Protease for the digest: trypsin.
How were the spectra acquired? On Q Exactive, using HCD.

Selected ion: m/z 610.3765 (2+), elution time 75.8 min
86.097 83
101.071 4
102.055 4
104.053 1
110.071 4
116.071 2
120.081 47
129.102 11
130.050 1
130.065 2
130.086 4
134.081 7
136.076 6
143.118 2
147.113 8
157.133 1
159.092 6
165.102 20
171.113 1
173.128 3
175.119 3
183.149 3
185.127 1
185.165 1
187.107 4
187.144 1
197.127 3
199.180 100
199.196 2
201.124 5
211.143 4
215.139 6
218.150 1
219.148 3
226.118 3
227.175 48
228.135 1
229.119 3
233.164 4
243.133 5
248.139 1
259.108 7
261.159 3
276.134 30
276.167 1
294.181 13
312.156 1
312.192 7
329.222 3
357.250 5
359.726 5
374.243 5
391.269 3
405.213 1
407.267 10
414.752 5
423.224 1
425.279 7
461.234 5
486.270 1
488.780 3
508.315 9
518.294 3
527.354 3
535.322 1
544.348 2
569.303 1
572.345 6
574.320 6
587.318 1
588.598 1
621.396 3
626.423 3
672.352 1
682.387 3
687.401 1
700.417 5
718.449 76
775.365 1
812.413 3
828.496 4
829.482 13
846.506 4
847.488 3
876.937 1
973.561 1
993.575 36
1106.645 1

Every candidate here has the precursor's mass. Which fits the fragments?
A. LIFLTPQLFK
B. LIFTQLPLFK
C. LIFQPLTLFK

Pick C, LIFQPLTLFK. Tally of matched b and y ions: 9 for A, 8 for B and 11 for C.

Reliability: firm
Fragment ions:
* 199.18 = a2
* 86.10 = imm(L/I)
* 718.45 = y6
* 227.18 = b2
* 120.08 = imm(F)
* 993.58 = y8
* 276.13 = int. FQ
* 829.48 = y7-NH3
* 294.18 = y2
* 129.10 = y1-H2O
* 407.27 = y3
* 508.32 = y4
* 147.11 = y1
* 425.28 = int. PLTL
* 312.19 = int. PLT
* 572.35 = int. PLTLF
* 215.14 = int. LT
* 359.73 = y6 2+
* 374.24 = b3
* 414.75 = y7-H2O 2+
* 211.14 = int. PL
* 233.16 = int. IF-CO
* 130.09 = y1-NH3
* 846.51 = y7
* 101.07 = imm(Q)
* 828.50 = y7-H2O
* 183.15 = int. PL-CO
* 261.16 = int. IF
* 226.12 = int. QP
* 197.13 = int. LT-H2O
* 488.78 = y8-NH3 2+
* 621.40 = y5
* 486.27 = int. IFQP
* 187.14 = int. LT-CO
* 248.14 = int. FQ-CO